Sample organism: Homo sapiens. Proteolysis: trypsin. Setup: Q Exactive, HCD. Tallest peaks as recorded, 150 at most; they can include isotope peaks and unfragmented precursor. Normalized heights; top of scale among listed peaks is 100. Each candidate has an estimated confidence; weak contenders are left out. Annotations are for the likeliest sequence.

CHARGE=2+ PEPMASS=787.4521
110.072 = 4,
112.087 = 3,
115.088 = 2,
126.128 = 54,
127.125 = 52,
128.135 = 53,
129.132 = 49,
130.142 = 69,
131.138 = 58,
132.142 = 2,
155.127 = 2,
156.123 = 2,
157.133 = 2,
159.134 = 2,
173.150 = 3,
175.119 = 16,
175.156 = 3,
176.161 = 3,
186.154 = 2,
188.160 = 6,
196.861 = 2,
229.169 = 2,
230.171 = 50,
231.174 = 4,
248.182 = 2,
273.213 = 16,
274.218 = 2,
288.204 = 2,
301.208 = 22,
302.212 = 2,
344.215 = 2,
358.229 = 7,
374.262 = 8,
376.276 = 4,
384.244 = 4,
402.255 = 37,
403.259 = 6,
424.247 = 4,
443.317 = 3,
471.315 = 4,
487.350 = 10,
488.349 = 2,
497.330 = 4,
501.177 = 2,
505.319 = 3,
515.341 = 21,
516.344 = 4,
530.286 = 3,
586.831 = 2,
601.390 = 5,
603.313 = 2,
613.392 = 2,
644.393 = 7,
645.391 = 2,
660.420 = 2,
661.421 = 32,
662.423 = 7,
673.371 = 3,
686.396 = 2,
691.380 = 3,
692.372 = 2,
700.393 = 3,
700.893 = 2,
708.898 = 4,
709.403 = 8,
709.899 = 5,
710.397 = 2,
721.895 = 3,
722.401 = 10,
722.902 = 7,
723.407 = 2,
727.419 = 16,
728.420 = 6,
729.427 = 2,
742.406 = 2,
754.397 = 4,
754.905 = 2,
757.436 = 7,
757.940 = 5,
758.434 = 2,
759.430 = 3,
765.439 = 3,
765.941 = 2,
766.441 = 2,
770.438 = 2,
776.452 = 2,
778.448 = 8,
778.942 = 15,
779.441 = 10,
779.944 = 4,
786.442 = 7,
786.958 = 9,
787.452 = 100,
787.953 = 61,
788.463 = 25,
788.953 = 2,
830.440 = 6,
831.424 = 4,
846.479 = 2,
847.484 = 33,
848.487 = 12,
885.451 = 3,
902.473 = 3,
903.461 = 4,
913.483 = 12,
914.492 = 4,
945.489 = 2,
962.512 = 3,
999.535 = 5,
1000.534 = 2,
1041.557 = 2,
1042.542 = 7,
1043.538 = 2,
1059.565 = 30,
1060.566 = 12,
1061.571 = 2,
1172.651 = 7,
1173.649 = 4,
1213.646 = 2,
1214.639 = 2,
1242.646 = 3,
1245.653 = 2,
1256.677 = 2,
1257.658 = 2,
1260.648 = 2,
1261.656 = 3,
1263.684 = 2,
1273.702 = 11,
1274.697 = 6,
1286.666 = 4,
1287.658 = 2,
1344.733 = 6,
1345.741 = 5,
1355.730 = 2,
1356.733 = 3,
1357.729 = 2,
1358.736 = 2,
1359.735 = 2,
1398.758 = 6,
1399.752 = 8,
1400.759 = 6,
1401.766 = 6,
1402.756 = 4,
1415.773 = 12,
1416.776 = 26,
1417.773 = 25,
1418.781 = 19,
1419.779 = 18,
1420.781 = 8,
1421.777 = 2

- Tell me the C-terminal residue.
  R = arginine.

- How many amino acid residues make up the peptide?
  10 residues.

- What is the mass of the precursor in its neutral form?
  Result 1572.890 Da; calc: (m/z − 1.00728) × 2.

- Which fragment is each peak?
  - immonium R-NH3, 112.087
- tag reporter, 126.128
- tag reporter, 127.125
- tag reporter, 128.135
- tag reporter, 129.132
- tag reporter, 130.142
- tag reporter, 131.138
- tag reporter 13C, 132.142
- y1, 175.119
- cleaved tag, 230.171
- cleaved tag 13C, 231.174
- a1, 273.213
- a1 13C, 274.218
- b1, 301.208
- b1 13C, 302.212
- a2, 374.262
- b2-H2O, 384.244
- b2, 402.255
- b2 13C, 403.259
- y5 2+, 424.247
- a3, 487.350
- a3 13C, 488.349
- b3-H2O, 497.330
- b3, 515.341
- b3 13C, 516.344
- y7 2+, 530.286
- y8 2+, 586.831
- y3-NH3, 644.393
- y3-NH3 13C, 645.391
- y3, 661.421
- y3 13C, 662.423
- internal ADK(tmt)E, 673.371
- b9 2+, 700.393
- b9 2+ 13C, 700.893
- b5-H2O, 709.403
- b5, 727.419
- b5 13C, 728.420
- b5 13C2, 729.427
- y4-H2O, 758.434
- y4, 776.452
- prec-H2O 2+, 778.448
- prec-NH3 2+, 778.942
- prec-NH3 2+ 13C, 779.441
- prec-NH3 2+ 13C2, 779.944
- prec 2+, 787.452
- prec 2+ 13C, 787.953
- y5, 847.484
- y5 13C, 848.487
- internal PDADK(tmt)E, 885.451
- b7, 913.483
- b7 13C, 914.492
- y6-NH3, 945.489
- y6, 962.512
- y7-H2O, 1041.557
- y7-NH3, 1042.542
- y7-NH3 13C, 1043.538
- y7, 1059.565
- y7 13C, 1060.566
- y7 13C2, 1061.571
- y8, 1172.651
- y8 13C, 1173.649
- y9-NH3, 1256.677
- y9, 1273.702
- y9 13C, 1274.697

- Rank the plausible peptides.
  (tmt)-ATLPDADK(tmt)ER, 99%

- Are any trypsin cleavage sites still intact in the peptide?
  1: after K8.

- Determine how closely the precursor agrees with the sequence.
  That is an error of +1.2 ppm, since the calculated m/z is 787.4511.

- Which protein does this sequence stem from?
  Alpha-actinin-1 (ACTN1, P12814), residues 556 to 565.

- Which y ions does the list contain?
  y1, y3, y4, y5, y6, y7, y8 and y9.